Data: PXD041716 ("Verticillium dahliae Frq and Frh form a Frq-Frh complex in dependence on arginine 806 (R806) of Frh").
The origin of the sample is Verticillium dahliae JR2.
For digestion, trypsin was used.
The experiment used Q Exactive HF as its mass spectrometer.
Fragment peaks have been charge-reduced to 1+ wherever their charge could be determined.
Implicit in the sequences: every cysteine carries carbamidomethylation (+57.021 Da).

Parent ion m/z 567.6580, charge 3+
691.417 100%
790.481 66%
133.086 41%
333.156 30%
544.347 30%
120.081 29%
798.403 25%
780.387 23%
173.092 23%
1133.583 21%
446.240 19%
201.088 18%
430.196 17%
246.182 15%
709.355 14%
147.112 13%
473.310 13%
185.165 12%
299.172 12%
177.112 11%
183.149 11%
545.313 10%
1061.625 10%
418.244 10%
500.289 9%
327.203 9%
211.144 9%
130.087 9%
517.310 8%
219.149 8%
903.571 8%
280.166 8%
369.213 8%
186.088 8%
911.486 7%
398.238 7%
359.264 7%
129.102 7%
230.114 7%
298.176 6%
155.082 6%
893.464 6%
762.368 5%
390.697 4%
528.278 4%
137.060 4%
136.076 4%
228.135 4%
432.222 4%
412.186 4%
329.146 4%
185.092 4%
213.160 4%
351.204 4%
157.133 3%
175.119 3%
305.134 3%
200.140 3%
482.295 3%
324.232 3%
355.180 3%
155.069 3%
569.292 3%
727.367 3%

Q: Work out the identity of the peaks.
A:
147.11 → y1
246.18 → y2
359.26 → y3
473.31 → y4
544.35 → y5
691.42 → y6
790.48 → y7
903.57 → y8
1061.63 → y10
201.09 → b2
329.15 → b3
430.20 → b4
727.37 → b7
798.40 → b8
911.49 → b9
129.10 → y1-H2O
130.09 → y1-NH3
412.19 → b4-H2O
709.36 → b7-H2O
780.39 → b8-H2O
893.46 → b9-H2O
173.09 → a2
183.15 → internal PL-CO
185.17 → internal LV-CO
186.09 → internal AN
200.14 → internal NL-CO
211.14 → internal PL
213.16 → internal LV
228.14 → internal NL
230.11 → internal QT
280.17 → internal PLS-H2O
298.18 → internal PLS
299.17 → internal ANL
327.20 → internal NLV
333.16 → internal FAN
369.21 → internal PLSA
398.24 → internal ANLV
432.22 → internal VFAN
446.24 → internal FANL
482.30 → internal PLSAL
120.08 → imm(F)

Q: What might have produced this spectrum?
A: AEQTPLSALVFANLVK
Posterior probability: 0.99

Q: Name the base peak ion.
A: m/z 691.417, ion y6, the last 6 residues (FANLVK), charge 1+.

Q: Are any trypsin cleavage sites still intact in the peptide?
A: There are none.

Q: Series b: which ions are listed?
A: b2, b3, b4, b7, b8 and b9.